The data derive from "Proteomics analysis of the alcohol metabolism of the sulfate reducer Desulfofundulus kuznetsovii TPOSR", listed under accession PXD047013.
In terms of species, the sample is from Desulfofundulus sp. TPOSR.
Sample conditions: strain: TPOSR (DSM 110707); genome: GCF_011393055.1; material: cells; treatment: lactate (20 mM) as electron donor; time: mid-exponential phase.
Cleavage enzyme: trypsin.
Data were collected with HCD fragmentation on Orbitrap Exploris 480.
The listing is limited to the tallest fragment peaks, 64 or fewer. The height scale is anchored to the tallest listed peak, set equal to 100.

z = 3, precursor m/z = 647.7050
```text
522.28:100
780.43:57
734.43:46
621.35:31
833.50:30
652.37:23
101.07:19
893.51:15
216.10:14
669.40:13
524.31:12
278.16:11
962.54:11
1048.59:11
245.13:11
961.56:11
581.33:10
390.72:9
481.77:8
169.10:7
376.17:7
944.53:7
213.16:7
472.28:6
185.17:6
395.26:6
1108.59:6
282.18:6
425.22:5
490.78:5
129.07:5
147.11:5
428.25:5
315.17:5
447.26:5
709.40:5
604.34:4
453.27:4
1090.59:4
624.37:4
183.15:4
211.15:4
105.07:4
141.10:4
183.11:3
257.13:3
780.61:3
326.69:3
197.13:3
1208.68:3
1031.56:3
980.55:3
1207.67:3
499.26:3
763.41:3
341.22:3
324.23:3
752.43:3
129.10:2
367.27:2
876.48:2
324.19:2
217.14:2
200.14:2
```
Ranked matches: {"AP(ox)ILEGAQIAQVIVPFMK": 0.55, "APILEGAQIAQVIVPFM(ox)K": 0.30}
Measured neutral mass: 1940.093 Da
Peak identities, assuming the first: y1 147.11, y2 278.16, y3 425.22, y4 522.28, y5 621.35, y6 734.43, y7 833.50, y8 961.56, b10 980.55, b12 1207.67, y1-H2O 129.10, y8-NH3 944.53, b10-H2O 962.54, b11-H2O 1090.59, internal GA 129.07, internal VI-CO 185.17, internal VP 197.13, internal VI 213.16, internal PF-CO 217.14, internal PF 245.13, internal GAQ 257.13, internal QVI 341.22, internal PFM 376.17, imm. Q 101.07, b12 13C 1208.68